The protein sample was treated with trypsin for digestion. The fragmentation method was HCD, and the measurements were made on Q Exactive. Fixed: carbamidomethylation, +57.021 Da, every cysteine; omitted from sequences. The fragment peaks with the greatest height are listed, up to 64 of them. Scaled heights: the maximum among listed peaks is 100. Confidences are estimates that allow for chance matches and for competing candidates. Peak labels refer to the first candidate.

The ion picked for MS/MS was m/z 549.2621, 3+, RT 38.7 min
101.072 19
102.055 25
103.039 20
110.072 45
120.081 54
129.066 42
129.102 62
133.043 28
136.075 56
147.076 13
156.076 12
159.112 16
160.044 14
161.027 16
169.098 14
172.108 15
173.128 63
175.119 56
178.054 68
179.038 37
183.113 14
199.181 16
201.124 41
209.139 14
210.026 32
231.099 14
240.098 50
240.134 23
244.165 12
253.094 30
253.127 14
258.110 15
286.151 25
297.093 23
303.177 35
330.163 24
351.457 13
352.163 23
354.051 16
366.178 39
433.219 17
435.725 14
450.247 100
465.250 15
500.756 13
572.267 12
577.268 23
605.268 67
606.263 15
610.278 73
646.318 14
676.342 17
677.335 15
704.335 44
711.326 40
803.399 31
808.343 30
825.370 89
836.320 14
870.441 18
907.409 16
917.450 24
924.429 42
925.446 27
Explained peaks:
175.119	y1 +R
303.177	y2 +Q
450.247	y3 +F
610.278	y4 +C
711.326	y5 +T
825.370	y6 +N
924.429	y7 +V
258.110	b2 +EQ
286.151	y2-NH3
433.219	y3-NH3
808.343	y6-NH3
907.409	y7-NH3
572.267	y9-NH3^2
240.098	b2-H2O
605.268	b5-H2O
704.335	b6-H2O
803.399	b7-H2O
917.450	b8-H2O
102.055	a1
253.094	int. DH
352.163	int. DHV
366.178	int. LDH
465.250	int. LDHV
101.072	Imm-Q
110.072	Imm-H
120.081	Imm-F
133.043	Imm-C(cam)
Possible peptides: {"EQLDHVVNTCFQR": "confident, 99%"}
Calculated monoisotopic mass: 1644.7678 Da | Mass error: -2.0 ppm | Observed mass: 1644.764 Da